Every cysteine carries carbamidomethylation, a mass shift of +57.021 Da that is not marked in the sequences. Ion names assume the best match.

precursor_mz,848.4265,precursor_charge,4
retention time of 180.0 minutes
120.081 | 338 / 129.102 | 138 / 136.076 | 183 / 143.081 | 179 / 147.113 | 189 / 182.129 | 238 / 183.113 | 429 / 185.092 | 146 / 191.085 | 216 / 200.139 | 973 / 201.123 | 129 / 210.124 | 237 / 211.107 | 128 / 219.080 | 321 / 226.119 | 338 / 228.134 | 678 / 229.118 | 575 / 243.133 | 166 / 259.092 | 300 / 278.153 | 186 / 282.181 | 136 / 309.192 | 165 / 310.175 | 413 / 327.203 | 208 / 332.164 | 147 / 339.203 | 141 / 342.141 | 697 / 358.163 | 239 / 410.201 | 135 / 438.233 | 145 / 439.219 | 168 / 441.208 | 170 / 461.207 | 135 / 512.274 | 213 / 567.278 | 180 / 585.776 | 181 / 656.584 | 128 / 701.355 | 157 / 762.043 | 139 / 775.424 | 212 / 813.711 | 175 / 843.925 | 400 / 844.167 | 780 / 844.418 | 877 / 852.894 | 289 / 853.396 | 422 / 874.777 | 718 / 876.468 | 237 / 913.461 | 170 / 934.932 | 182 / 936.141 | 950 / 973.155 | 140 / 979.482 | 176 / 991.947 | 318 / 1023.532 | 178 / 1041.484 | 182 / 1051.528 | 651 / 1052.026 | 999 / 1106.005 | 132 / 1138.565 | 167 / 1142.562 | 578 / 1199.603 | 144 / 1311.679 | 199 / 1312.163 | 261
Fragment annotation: 147.113 [y1], 775.424 [y6], 876.468 [y7], 1023.532 [y8], 512.274 [y8²⁺], 1138.565 [y9], 1142.562 [y19²⁺], 762.043 [y19³⁺], 874.777 [y22³⁺], 936.141 [y24³⁺], 228.134 [b2], 327.203 [b3], 129.102 [y1-H2O], 210.124 [b2-H2O], 211.107 [b2-NH3], 309.192 [b3-H2O], 310.175 [b3-NH3], 438.233 [b4-H2O], 439.219 [b4-NH3], 567.278 [b5-H2O], 200.139 [a2], 843.925 [prec-H2O⁴⁺], 844.167 [prec-NH3⁴⁺], 185.092 [internal PS], 201.123 [internal VE-CO], 226.119 [internal PQ], 229.118 [internal VE], 259.092 [internal EE], 282.181 [internal LPA], 339.203 [internal PQL], 358.163 [internal VEE], 410.201 [internal PSPQ], 461.207 [internal FSPE], 120.081 [imm F], 844.418 [prec-NH3⁴⁺+i]
Rank 1: QVVEEPSPQLPADRFSPEFVDFTAQCLRK (very likely)
Elemental formula: C151H232N40O47S
Monoisotopic mass: 3389.6714 Da
Precursor error: +1.6 ppm
Bonds covered: 10 of 28
Source protein: Dual specificity mitogen-activated protein kinase kinase 3 (MAP2K3, P46734)
Organism: Homo sapiens
Residues whose order the peaks leave open: Q1-V2, P6-S7, P8-L10, P11-V20, A24-R28

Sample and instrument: The sample comes from Homo sapiens. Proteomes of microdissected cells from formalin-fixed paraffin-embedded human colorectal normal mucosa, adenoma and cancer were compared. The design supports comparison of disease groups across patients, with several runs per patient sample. Experimental condition: material: colorectal tissue, microdissected cells (FFPE); clinical group: adenoma. Protease for the digest: trypsin. Precursor fragmentation: HCD.